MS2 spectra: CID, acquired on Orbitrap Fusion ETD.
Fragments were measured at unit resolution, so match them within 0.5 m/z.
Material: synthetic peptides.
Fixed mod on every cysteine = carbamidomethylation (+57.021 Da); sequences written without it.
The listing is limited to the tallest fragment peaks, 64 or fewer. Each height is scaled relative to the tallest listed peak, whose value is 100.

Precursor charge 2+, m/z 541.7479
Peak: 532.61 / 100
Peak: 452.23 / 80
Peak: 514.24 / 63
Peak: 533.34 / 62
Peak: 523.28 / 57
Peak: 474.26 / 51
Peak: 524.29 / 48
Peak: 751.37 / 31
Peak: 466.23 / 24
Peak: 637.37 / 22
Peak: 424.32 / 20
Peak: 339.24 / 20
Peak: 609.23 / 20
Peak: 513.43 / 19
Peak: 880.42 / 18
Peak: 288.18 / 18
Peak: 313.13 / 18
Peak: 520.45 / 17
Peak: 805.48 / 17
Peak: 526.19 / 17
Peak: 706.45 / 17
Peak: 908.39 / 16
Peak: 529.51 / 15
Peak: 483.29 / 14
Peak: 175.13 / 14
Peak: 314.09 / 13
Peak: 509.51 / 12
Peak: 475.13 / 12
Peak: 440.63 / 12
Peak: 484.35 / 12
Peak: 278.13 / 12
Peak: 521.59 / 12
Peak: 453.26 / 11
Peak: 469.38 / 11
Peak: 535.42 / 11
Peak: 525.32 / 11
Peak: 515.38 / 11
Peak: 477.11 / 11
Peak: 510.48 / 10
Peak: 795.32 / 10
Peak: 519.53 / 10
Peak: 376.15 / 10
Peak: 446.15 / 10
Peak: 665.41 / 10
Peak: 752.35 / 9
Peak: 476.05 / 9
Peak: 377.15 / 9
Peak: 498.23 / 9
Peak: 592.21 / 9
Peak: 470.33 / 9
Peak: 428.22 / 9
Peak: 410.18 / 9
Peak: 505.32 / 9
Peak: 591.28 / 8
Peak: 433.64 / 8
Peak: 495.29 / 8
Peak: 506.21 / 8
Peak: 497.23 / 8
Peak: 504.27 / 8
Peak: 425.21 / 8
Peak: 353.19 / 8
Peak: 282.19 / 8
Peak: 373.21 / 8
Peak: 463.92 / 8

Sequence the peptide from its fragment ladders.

For precursor m/z 541.7479 and charge 2+: neutral mass 1081.481 Da.

The y series is read from the C-terminus and starts from water plus a proton (19.018):
y1 175.13: +156.11 = R
y2 288.18: +113.05 = L/I
y3 474.26: +186.08 = W
y4 637.37: +163.11 = Y
y5 751.37: +114.00 = N
y6 880.42: +129.05 = E
The gap from the last y ion to the whole peptide (MH+) is 202.07, which corresponds to a gap that could be A + M, or D + S, or T + T

b series (read from the N-terminus; start 1.007, a proton):
b ion 446.15: +445.14 = an unresolved gap
b ion 609.23: +163.08 = Y
b ion 795.32: +186.09 = W
b ion 908.39: +113.07 = L/I
Whole peptide (MH+, less water) minus the last b ion: 156.09 = R

Together the steps give [gap 202.07]ENYWLR, with each open stretch written as its mass. Any L could be I.

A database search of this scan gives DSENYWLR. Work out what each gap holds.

Gap 202.07 -> DS (202.059)
Whole peptide: calculated 1081.483 Da, measured 1081.481.

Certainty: 99%
Annotation: y1 at 175.13 | y2 at 288.18 | y5++ at 376.15 | b4-H2O at 428.22 | b4 at 446.15 | y3 at 474.26 | y3 13C at 475.13 | precursor-H2O++ at 532.61 | b5-H2O at 591.28 | b5-NH3 at 592.21 | b5 at 609.23 | y4 at 637.37 | y5 at 751.37 | y5 13C at 752.35 | b6 at 795.32 | y6 at 880.42 | b7 at 908.39